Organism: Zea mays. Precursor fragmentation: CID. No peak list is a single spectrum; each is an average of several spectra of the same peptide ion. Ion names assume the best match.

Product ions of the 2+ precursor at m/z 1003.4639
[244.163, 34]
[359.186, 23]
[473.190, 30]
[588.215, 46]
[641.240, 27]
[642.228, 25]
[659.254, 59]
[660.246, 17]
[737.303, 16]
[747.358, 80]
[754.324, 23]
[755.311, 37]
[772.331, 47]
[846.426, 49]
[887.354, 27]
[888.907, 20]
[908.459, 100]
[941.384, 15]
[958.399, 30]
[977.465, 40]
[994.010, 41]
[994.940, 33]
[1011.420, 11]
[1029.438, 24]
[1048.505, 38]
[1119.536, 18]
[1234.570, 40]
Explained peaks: 244.163 y2 | 359.186 y3 | 747.358 y7 | 846.426 y8 | 977.465 y9 | 1048.505 y10 | 1119.536 y11 | 1234.570 y12 | 473.190 b4 | 588.215 b5 | 659.254 b6 | 772.331 b7 | 887.354 b8 | 958.399 b9 | 1029.438 b10 | 641.240 b6-H2O | 642.228 b6-NH3 | 754.324 b7-H2O | 755.311 b7-NH3 | 941.384 b9-NH3 | 1011.420 b10-H2O | 994.940 precursor-NH3(2+) | 660.246 b6 M+1
Call: TENQDAIDAAMVGM(ox)LADPK
Estimated confidence: 99%
Modified residues: oxidation on M14